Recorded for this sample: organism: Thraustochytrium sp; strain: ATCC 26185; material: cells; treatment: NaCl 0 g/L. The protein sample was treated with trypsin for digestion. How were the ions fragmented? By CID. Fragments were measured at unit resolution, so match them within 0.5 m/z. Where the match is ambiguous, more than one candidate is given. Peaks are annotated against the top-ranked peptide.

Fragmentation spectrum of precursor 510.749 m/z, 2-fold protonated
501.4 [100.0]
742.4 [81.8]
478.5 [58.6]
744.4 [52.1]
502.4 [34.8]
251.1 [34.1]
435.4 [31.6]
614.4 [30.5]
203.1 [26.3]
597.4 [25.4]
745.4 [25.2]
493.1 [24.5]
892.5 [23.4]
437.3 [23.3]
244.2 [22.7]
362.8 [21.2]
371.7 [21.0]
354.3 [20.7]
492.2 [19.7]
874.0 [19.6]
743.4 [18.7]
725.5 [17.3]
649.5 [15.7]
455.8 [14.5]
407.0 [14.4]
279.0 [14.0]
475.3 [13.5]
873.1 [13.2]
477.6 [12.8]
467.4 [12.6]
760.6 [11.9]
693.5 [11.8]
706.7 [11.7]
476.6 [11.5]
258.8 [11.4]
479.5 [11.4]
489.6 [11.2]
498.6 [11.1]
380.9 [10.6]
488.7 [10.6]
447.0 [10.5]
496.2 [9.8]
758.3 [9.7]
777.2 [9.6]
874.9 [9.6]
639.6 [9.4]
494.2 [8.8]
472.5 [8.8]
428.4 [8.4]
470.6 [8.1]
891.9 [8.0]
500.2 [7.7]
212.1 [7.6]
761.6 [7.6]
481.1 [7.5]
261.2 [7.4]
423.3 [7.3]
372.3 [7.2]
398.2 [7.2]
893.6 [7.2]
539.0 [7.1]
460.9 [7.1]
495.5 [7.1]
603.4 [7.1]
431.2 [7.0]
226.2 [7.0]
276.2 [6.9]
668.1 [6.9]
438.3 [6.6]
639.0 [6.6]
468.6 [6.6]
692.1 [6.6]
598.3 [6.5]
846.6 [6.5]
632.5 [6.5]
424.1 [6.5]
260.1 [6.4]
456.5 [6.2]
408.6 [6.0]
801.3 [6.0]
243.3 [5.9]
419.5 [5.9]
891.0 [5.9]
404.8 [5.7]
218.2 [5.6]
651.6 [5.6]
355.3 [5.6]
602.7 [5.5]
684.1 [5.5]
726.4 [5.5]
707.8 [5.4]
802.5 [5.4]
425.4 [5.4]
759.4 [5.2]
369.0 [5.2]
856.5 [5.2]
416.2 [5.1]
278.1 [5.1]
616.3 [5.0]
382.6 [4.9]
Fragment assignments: 501.4 is precursor-H2O(2+), 742.4 is y6, 251.1 is a2, 614.4 is y5, 437.3 is y7(2+), 244.2 is y2, 354.3 is y3-H2O, 743.4 is y6 13C, 649.5 is b5, 407.0 is b3, 279.0 is b2, 777.2 is b6, 500.2 is y4, 261.2 is b2-H2O, 372.3 is y3, 226.2 is y2-H2O
Sequences that fit:
  FMQNQQPK: 0.99
Modified residues: none | Monoisotopic mass: 1019.4859 Da | Matched intensity: 30% | Bond coverage: 6 of 7 | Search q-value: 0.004 | Stretches of unproven order: P7-K8